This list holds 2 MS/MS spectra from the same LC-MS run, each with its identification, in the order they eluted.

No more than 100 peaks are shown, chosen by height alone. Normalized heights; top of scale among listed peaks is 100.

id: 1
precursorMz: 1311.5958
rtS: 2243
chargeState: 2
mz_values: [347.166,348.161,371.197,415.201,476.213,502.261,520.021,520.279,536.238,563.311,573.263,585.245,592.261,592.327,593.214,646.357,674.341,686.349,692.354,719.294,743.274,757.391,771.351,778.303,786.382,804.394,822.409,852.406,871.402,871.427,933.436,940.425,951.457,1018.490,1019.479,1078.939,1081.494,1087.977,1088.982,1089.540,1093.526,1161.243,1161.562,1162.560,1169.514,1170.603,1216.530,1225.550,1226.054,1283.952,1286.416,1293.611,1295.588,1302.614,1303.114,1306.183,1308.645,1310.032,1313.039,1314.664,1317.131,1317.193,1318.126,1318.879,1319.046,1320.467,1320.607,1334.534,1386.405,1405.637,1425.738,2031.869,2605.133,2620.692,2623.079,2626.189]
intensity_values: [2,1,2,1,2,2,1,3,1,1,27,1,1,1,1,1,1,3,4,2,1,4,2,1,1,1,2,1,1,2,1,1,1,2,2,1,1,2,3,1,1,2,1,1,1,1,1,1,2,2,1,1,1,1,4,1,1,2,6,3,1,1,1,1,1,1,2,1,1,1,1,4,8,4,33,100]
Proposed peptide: TALYAATEEMHDEAAFNALPEGDR, probability 99%
Identified fragments:
y3	347.166
y4	476.213
y5	573.263
y6	686.349
y7	757.391
y8	871.427
y9	1018.490
y10	1089.540
y14 2+	771.351
y18	2031.869
y22 2+	1225.550
b5	520.279
b7	692.354
b10	1081.494
y22-H2O 2+	1216.530
b5-H2O	502.261
b7-H2O	674.341
y22 2+ M+1	1226.054

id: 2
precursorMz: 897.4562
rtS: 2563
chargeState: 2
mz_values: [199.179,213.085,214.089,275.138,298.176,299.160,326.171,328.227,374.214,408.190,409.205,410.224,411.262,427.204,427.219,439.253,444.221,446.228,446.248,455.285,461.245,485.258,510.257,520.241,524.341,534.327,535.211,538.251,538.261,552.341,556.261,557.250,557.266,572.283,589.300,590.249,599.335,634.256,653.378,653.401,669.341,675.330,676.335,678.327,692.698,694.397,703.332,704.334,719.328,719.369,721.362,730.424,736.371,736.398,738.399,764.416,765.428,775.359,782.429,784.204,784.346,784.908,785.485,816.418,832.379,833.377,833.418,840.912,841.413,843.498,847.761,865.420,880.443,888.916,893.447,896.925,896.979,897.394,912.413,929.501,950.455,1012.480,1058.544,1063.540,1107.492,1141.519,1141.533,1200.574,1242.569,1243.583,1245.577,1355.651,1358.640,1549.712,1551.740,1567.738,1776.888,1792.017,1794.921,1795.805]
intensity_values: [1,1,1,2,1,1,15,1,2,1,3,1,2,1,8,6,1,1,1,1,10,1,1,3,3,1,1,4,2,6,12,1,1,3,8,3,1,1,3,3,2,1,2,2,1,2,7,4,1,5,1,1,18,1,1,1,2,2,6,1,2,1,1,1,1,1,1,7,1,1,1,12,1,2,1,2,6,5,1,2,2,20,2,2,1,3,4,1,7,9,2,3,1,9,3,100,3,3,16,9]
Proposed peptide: LLPDITEFEFQSQAR, probability 99%
Identified fragments:
y3	374.214
y4	461.245
y5	589.300
y6	736.371
y7	865.420
y8	1012.480
y9	1141.533
y10	1242.569
y11	1355.651
y11 2+	678.327
y13	1567.738
y14 2+	840.912
b4	439.253
b5	552.341
b6	653.378
b7	782.429
b8	929.501
b9	1058.544
y4-NH3	444.221
y5-NH3	572.283
y13-H2O	1549.712
y13-H2O 2+	775.359
b5-H2O	534.327
b7-H2O	764.416
a2	199.179
a4	411.262
a5	524.341
internal PD	213.085
internal LPD	326.171
internal PDIT	427.219
internal PDITE	556.261
internal PDITEF	703.332
internal PDITE M+1	557.266
internal PDITEF M+1	704.334
y14 2+ M+1	841.413
y10 M+1	1243.583

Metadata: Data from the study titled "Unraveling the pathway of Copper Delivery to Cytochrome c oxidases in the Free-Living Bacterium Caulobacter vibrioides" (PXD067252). Organism(s): Caulobacter vibrioides NA1000. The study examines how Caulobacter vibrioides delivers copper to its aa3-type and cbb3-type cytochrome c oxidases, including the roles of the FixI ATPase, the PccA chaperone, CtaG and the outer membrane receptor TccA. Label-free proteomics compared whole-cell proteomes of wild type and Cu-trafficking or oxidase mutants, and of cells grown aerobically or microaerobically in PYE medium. Recorded for this sample: strain: NA1000; material: whole cells. The proteins underwent trypsin digestion. MS instrument: timsTOF Pro.